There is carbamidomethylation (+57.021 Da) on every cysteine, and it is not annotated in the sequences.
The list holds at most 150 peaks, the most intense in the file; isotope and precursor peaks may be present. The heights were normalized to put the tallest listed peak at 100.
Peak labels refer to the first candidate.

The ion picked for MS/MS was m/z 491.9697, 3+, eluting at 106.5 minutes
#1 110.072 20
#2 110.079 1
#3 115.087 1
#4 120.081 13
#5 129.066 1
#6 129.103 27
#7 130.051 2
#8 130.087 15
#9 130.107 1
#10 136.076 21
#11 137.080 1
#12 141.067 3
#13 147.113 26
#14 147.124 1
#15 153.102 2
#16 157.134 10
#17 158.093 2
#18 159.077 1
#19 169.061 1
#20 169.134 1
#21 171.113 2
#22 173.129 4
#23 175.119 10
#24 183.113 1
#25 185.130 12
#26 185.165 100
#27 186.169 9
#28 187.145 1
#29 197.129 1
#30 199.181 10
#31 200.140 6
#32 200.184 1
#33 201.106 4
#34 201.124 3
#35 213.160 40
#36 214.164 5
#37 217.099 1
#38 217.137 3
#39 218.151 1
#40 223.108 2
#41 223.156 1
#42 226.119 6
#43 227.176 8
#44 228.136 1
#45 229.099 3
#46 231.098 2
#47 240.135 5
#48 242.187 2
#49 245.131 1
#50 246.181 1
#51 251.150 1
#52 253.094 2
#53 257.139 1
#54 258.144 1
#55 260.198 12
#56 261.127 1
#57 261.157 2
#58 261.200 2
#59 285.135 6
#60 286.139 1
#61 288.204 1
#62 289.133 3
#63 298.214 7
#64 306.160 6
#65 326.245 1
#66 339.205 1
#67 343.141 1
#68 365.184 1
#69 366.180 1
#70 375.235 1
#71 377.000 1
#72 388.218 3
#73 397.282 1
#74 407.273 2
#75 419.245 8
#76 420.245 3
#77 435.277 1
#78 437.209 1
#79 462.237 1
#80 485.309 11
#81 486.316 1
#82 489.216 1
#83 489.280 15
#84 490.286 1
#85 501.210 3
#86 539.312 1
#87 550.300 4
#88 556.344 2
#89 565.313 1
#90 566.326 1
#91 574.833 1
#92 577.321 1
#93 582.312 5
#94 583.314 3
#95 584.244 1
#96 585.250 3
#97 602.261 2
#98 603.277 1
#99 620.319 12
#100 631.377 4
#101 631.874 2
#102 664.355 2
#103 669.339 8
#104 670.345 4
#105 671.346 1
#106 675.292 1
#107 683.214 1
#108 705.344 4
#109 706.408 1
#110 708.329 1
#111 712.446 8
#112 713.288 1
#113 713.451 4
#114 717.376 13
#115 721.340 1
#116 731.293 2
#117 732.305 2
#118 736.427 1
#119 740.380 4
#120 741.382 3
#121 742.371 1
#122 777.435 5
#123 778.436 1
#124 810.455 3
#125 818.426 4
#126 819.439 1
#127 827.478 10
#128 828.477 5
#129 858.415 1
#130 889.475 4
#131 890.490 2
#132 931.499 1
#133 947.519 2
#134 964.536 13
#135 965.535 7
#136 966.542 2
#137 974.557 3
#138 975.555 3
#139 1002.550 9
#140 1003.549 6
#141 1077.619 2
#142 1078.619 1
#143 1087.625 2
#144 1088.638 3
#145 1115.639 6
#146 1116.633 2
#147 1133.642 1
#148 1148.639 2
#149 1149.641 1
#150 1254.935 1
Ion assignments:
| m/z | ion |
|---|---|
| 147.113 | y1 +K |
| 260.198 | y2 +L |
| 485.309 | y4 +PQ |
| 556.344 | y5 +A |
| 712.446 | y6 +R |
| 827.478 | y7 +D |
| 964.536 | y8 +H |
| 1077.619 | y9 +L |
| 539.312 | y9++ |
| 574.833 | y10++ +A |
| 631.377 | y11++ +L |
| 213.160 | b2 +VL |
| 326.245 | b3 +L |
| 397.282 | b4 +A |
| 129.103 | y1-H2O |
| 130.087 | y1-NH3 |
| 242.187 | y2-H2O |
| 810.455 | y7-NH3 |
| 185.165 | a2 |
| 157.134 | int LA-CO |
| 185.130 | int LA |
| 199.181 | int LL-CO |
| 223.156 | int LH-CO |
| 226.119 | int PQ |
| 227.176 | int LL |
| 251.150 | int LH |
| 253.094 | int HD |
| 298.214 | int LLA |
| 339.205 | int PQL |
| 366.180 | int LHD |
| 110.072 | Imm-H |
| 130.107 | y1-H2O isotope |
| 186.169 | a2 isotope |
| 200.184 | int LL-CO isotope |
| 214.164 | b2 isotope |
| 261.200 | y2 isotope |
| 486.316 | y4 isotope |
| 631.874 | y11++ isotope |
| 713.451 | y6 isotope |
| 828.477 | y7 isotope |
| 965.535 | y8 isotope |
| 966.542 | y8 2nd isotope |
| 1078.619 | y9 isotope |
Putative peptide: VLLALHDRAPQLK
Reliability: 0.99
Chemical formula: C67H116N20O17
Monoisotopic mass: 1472.8827 Da
Mass error: +3.1 ppm
Bond coverage: 10 of 12
Protein: Set1/Ash2 histone methyltransferase complex subunit ASH2 (ASH2L, Q9UBL3)
Position in protein: 381-393
Taxon: Homo sapiens
Observed mass: 1472.887 Da
Stretches of unproven order: V1-L2, P10-Q11

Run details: The biological source of the sample is Homo sapiens. Experimental condition: strain: HEK293T; material: cells; method: Q Exactive, data-dependent MS/MS. Digestion protease: trypsin. How were the ions fragmented? By HCD.